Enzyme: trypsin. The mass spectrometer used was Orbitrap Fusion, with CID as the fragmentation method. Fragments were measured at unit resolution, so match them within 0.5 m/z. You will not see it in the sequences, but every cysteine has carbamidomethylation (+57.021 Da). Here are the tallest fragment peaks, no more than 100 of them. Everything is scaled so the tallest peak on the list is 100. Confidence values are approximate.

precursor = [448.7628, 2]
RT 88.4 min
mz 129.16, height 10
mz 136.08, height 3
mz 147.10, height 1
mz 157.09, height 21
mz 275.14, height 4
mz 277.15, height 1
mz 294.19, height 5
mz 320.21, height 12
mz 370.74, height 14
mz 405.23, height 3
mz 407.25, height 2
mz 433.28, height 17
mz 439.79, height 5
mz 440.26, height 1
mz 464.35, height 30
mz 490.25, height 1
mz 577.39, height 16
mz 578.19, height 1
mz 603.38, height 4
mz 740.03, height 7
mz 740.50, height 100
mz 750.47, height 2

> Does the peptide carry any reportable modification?
No, none to report.

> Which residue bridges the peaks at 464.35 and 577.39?
The match is leucine or isoleucine (L/I): gap 113.04, residue mass 113.08.

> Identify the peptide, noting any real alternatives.
GVYLGIFK [99%]

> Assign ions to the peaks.
- a2 or y1-H2O, 129.16
- imm. Y, 136.08
- y1, 147.10
- b2, 157.09
- y2-NH3, 277.15
- y2, 294.19
- b3, 320.21
- y6²⁺, 370.74
- a4, 405.23
- y3, 407.25
- b4, 433.28
- precursor-H2O²⁺, 439.79
- y4, 464.35
- b5, 490.25
- y5, 577.39
- b6, 603.38
- y6, 740.50
- b7, 750.47

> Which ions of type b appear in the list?
b2, b3, b4, b5, b6 and b7.

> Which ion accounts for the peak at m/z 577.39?
The identity of the m/z 577.39 peak is y5: the last 5 residues (LGIFK), charge 1+.